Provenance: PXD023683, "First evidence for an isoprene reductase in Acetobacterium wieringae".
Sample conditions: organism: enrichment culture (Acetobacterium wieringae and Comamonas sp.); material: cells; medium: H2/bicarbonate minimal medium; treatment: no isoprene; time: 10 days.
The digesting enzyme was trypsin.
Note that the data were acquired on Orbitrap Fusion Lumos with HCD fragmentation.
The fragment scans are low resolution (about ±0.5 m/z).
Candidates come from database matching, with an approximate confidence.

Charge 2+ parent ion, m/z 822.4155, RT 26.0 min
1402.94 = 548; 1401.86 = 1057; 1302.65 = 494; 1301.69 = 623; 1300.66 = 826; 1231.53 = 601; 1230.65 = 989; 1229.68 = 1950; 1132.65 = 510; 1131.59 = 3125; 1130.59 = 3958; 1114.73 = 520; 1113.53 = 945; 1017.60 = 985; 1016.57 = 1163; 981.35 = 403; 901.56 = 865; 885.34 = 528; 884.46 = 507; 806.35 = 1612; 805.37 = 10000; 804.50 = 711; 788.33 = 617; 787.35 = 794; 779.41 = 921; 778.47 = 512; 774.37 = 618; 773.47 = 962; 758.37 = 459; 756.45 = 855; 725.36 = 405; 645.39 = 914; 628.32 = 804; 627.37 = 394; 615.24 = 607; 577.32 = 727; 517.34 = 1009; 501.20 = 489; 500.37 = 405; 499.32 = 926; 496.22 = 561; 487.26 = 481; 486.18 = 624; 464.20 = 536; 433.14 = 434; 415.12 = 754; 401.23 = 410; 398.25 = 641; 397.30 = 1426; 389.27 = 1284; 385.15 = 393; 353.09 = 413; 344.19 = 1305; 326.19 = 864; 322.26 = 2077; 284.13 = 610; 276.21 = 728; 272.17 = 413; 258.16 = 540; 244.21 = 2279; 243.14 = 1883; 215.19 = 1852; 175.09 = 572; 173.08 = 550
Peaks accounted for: 276.21 (y2), 389.27 (y3), 517.34 (y4), 645.39 (y5), 773.47 (y6), 901.56 (y7), 1016.57 (y8), 1130.59 (y9), 1229.68 (y10), 1300.66 (y11), 1401.86 (y12), 243.14 (b2), 344.19 (b3), 415.12 (b4), 628.32 (b6), 258.16 (y2-H2O), 499.32 (y4-H2O), 627.37 (y5-H2O), 756.45 (y6-NH3), 884.46 (y7-NH3), 1113.53 (y9-NH3), 326.19 (b3-H2O), 397.30 (b4-H2O), 496.22 (b5-H2O), 725.36 (b7-H2O), 215.19 (a2), 774.37 (y6 isotope), 1131.59 (y9 isotope), 1230.65 (y10 isotope), 1301.69 (y11 isotope), 1402.94 (y12 isotope)
Top candidate: LETAVNDQQQQLEK [confident, 99%]
Elemental formula: C68H114N20O27 | Error: +0.1 ppm | Share of listed intensity explained: 52% | Backbone bonds with an ion: 11 of 13 | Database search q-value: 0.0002 | Measured neutral mass: 1642.816 Da